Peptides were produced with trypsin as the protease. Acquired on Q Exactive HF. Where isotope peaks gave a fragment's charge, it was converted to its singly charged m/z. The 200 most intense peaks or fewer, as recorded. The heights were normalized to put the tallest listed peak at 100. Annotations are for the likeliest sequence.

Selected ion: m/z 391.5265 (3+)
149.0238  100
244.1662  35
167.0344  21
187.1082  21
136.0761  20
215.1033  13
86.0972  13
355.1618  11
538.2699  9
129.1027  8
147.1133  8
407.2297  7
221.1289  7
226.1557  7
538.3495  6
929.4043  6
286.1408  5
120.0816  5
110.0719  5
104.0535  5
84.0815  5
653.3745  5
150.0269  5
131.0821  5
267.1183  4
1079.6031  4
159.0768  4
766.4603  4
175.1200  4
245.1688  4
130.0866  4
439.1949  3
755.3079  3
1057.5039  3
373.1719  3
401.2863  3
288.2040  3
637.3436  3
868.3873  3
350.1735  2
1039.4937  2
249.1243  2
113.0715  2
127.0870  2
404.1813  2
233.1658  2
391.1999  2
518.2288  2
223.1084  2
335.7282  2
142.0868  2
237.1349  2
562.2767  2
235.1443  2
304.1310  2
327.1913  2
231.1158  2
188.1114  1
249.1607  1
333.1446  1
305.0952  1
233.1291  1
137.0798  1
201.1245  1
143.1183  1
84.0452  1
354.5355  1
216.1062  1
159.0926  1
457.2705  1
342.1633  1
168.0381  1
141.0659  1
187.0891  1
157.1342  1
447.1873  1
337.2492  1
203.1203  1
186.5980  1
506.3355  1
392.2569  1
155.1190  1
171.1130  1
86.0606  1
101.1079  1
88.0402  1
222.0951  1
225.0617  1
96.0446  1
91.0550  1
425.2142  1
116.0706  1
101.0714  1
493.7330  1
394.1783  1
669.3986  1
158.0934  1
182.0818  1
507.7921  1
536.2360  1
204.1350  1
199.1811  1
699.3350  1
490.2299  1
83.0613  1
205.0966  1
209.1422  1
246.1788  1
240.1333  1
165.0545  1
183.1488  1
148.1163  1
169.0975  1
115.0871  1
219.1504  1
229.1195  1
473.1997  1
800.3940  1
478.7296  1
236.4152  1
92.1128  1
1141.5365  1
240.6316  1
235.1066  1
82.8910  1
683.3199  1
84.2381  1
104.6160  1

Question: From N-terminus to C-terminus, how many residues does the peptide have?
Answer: 10 residues.

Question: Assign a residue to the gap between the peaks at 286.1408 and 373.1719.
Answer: With a residue mass of 87.0320, serine (S) matches the gap of 87.0311.

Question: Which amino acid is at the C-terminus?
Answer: The residue is lysine (K).

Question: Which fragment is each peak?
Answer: 147.1133: y1 +K, 244.1662: y2 +P, 407.2297: y3 +Y, 538.2699: y4 +M, 637.3436: y5 +V, 215.1033: b2 +DV, 286.1408: b3 +A, 373.1719: b4 +S, 536.2360: b5 +Y, 929.4043: b8 +VMY, 129.1027: y1-H2O, 130.0866: y1-NH3, 226.1557: y2-H2O, 355.1618: b4-H2O, 518.2288: b5-H2O, 88.0402: a1, 187.1082: a2, 350.1735: int. SYV, 394.1783: int. YVM, 84.0815: immonium K-NH3, 101.1079: immonium K, 104.0535: immonium M, 136.0761: immonium Y, 137.0798: immonium Y M+1, 148.1163: y1 M+1, 188.1114: a2 M+1, 216.1062: b2 M+1, 245.1688: y2 M+1

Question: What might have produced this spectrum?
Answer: DVASYVMYPK
How sure: 0.99
Alternative assignments: n/a

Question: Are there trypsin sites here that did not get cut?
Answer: No, none.

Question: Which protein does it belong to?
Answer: Pyruvate carboxylase (SMACR_05967, A0A8S8ZUM7), residues 975 to 984.

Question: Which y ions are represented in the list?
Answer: y1, y2, y3, y4 and y5.

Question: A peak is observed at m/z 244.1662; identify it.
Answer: m/z 244.1662 represents y2, namely the last 2 residues (PK), charge 1+.